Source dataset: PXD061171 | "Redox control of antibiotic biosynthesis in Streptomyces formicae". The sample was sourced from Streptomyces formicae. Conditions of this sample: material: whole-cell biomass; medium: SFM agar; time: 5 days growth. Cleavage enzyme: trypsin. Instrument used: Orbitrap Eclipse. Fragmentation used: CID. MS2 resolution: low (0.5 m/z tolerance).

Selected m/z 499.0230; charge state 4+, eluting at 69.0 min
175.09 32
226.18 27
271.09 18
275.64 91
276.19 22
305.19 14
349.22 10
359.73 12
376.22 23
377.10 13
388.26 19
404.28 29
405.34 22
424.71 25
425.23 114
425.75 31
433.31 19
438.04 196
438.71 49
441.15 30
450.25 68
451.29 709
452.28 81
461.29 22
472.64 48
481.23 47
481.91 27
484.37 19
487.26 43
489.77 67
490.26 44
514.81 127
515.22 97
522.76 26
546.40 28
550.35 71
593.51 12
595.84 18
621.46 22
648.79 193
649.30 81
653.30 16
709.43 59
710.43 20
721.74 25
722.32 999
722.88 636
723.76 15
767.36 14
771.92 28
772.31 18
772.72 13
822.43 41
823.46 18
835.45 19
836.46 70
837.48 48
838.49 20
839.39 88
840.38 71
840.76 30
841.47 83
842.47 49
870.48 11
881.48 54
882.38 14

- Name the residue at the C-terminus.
  K = lysine.

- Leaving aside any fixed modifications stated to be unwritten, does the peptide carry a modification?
  Yes, as follows: a TMTpro tag on the N-terminus and a TMTpro tag on K12.

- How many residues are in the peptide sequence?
  Number of residues: 12.

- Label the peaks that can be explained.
  451.29 (y1 +K(tmtpro)), 550.35 (y2 +V), 275.64 (y2 2+), 546.40 (y7 2+), 487.26 (b6 2+), 648.79 (b9 2+ +HDA), 722.32 (b10 2+ +F), 771.92 (b11 2+ +V), 452.28 (y1 M+1)

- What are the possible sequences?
  (tmtpro)-YGYDVAHDAFVK(tmtpro) (prob. 99%)